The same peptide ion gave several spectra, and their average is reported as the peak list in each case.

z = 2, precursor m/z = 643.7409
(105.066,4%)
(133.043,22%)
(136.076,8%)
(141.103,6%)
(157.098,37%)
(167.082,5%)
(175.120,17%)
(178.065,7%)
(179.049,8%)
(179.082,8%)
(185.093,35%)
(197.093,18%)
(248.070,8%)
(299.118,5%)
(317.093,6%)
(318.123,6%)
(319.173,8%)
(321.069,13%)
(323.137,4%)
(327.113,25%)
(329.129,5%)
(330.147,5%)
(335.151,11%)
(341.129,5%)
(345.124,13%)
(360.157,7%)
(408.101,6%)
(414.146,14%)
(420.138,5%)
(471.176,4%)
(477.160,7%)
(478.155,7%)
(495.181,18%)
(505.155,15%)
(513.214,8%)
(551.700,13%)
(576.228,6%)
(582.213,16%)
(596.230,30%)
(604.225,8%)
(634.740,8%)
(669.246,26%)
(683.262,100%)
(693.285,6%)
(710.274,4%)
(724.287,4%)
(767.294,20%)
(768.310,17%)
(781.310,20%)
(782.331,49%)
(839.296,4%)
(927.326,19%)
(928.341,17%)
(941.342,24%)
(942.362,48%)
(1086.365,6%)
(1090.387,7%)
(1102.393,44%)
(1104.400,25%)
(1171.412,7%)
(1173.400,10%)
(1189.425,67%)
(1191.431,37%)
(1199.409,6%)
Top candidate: PSC[+57.0215]C[+57.0215]VSTC[+57.0215]C[+57.0215]R
How sure: confident
Other possibilities: none
Molecular formula: C46H79N17O18S4
Intensity explained: 61%
From protein: Keratin-associated protein 4-2 (KRTAP4-2, Q9BYR5)
Assignments: {"y1": 175.12, "y2": 335.15, "y3": 495.18, "y4": 596.23, "y5": 683.26, "y6": 782.33, "y7": 942.36, "y8": 1102.39, "y8++": 551.70, "y9": 1189.43, "b2": 185.09, "b3": 345.12, "b4": 505.16, "b5": 604.23, "y2-NH3": 318.12, "y3-NH3": 478.16, "y9-H2O": 1171.41, "b2-H2O": 167.08, "b3-H2O": 327.11, "a2": 157.10, "a4": 477.16, "a5": 576.23, "precursor-H2O++": 634.74, "int(SC[+57.0215])": 248.07, "int(C[+57.0215]C[+57.0215])": 321.07, "int(SC[+57.0215]C[+57.0215])": 408.10, "int(C[+57.0215]C[+57.0215]V)": 420.14, "imm. C(cam)": 133.04}

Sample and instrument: The origin of the sample is Homo sapiens. Frag. method: HCD.